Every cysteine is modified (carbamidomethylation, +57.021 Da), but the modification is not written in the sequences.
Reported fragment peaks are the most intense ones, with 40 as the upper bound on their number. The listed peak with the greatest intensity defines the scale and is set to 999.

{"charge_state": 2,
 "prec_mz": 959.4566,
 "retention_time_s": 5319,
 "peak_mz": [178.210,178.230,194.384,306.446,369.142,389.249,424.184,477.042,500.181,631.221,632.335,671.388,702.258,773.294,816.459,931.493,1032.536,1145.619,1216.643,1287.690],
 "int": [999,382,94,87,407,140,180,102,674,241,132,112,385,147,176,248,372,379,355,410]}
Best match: (pyro)-QQEMMAALTDAIQDK(gg)K
Match probability: 98%
Modified residues: cyclisation to pyroglutamate on the N-terminus and a diglycine remnant of ubiquitin on K15
Formula: C79H132N22O29S2
Cleavages seen: 10 of 15
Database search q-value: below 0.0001
Organism: Homo sapiens
Measured neutral mass: 1916.899 Da
Identified fragments:
369.14: b3
389.25: y2
500.18: b4
631.22: b5
632.34: y4
702.26: b6
773.29: b7
816.46: y6
931.49: y7
1032.54: y8
1145.62: y9
1216.64: y10
1287.69: y11

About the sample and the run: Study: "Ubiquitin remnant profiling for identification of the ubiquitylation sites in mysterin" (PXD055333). This sample is of Homo sapiens origin. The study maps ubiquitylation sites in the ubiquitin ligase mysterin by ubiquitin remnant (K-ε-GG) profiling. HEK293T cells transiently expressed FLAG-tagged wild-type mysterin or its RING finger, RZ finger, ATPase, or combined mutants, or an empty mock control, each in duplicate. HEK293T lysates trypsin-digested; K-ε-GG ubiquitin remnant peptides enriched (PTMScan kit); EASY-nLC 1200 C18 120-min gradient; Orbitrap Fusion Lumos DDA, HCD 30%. Experimental condition: strain: HEK293T; material: cells; genotype: mysterin RZ finger mutant (H4509A) overexpression; extract: K-ε-GG ubiquitin remnant peptide enrichment. Enzymatic digestion was performed using trypsin. Setup: Orbitrap Fusion Lumos, HCD.